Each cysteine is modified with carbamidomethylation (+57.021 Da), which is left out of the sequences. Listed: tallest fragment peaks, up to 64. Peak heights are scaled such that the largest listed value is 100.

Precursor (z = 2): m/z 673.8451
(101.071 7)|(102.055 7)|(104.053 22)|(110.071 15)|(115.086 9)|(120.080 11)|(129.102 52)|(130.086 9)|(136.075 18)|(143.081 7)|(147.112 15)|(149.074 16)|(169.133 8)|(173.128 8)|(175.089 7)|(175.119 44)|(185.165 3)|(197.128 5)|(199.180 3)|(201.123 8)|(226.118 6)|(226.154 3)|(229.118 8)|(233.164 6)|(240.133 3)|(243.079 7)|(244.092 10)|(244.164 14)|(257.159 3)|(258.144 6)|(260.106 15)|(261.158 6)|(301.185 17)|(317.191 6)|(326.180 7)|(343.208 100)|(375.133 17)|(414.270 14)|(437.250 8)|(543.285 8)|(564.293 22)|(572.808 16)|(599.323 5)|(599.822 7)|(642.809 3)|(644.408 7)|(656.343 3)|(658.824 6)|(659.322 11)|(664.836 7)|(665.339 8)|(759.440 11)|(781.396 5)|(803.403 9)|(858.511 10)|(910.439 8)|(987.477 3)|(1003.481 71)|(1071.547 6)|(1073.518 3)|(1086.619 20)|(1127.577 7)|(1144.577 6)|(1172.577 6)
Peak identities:
175.119: y1
437.250: y3
572.808: y9^2+
781.396: b7
910.439: b8
1073.518: b9
1172.577: b10
257.159: y2-NH3
1127.577: y9-NH3
564.293: y9-NH3^2+
599.323: y10-H2O^2+
599.822: y10-NH3^2+
175.089: a2
1144.577: a10
664.836: p-H2O^2+
665.339: p-NH3^2+
102.055: immonium E
104.053: immonium M
136.075: immonium Y
Peptide matches:
  MAPPRVEEYVR	0.98
PTMs: none
Elemental formula: C59H95N17O17S
Calculated monoisotopic mass: 1345.6813 Da
Precursor error: -4.2 ppm
Backbone bonds with an ion: 5 of 10
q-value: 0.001

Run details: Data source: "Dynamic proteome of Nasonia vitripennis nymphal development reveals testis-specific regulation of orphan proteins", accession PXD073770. The biological material was derived from Nasonia vitripennis. The peptides come from proteins digested with trypsin. The instrument used was Q Exactive HF.